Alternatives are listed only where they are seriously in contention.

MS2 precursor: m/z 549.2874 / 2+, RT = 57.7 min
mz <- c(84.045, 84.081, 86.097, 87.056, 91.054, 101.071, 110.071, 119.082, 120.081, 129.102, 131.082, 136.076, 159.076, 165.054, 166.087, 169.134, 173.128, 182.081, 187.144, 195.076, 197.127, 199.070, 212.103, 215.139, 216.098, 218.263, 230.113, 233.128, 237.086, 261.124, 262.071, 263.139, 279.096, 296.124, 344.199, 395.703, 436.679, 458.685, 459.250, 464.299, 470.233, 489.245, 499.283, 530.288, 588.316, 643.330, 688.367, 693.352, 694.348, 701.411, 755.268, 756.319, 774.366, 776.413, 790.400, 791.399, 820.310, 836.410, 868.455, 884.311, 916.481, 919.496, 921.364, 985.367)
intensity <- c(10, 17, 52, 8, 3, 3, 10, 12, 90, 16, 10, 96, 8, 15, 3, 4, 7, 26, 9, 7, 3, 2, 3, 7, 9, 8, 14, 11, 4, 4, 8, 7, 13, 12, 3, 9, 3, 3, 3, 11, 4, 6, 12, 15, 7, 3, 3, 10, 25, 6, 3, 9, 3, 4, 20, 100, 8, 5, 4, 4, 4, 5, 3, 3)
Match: TQKMVLTNY (confidence 0.99)
Mods: none; Molecular formula: C48H80N12O15S; Calculated mass: 1096.5587 Da; Matched intensity: 35%; Bonds covered: 6 of 8; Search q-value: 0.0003; Source protein: Erbin (ERBIN, Q96RT1); Position in protein: 417-425
Assignments: imm Y at 136.076, imm L/I at 86.097, y1 at 182.081, imm K-NH3 at 84.081, b2 at 230.113, y2-NH3 at 279.096, y2 at 296.124, imm Q-NH3 at 84.045, imm N at 87.056, b5 at 588.316, b4 at 489.245, b6 at 701.411, b8 at 916.481, y7 at 868.455, MVL internal at 344.199, imm Q at 101.071, b2-H2O at 212.103

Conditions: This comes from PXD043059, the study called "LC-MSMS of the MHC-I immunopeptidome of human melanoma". The sample was taken from Homo sapiens. The sample: extract: MHC class I immunoprecipitated peptides. Digestion protocol: none (no protease). Instrument | orbitrap.